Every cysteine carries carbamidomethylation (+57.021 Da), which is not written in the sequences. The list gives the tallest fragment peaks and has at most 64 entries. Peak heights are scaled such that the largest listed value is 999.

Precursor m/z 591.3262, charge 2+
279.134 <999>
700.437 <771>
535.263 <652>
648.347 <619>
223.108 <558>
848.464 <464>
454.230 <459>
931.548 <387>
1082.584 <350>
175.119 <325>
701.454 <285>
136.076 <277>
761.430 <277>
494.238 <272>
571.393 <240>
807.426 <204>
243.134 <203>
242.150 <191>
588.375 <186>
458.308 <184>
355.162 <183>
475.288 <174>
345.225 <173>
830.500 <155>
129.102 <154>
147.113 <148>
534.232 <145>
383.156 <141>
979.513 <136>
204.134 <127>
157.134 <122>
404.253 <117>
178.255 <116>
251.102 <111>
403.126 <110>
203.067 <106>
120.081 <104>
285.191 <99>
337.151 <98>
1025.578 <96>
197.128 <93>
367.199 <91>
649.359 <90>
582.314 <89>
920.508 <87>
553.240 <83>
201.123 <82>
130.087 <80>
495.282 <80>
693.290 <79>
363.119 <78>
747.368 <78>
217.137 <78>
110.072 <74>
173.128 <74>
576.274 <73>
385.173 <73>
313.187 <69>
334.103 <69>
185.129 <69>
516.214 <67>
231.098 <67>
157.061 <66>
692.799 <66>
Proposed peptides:
- SYTELLAGSLK | 99%
Modifications: none
Matched intensity: 24%
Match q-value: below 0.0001
Order taken from the database: S1-Y2, G8-L10
What each peak is: 129.10 y1-H2O, 130.09 y1-NH3, 136.08 immonium Y, 147.11 y1, 223.11 a2, 242.15 LAG internal, 251.10 b2, 404.25 y4, 475.29 y5, 576.27 b5-H2O, 582.31 parent-H2O²⁺, 588.38 y6, 701.45 y7, 830.50 y8, 931.55 y9

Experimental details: Species of origin: Moorella thermoacetica ATCC 39073. The sample: strain: ATCC 39073. Proteins were subjected to digestion with trypsin. Peptides were fragmented with HCD and the spectra were recorded on Orbitrap Fusion Lumos.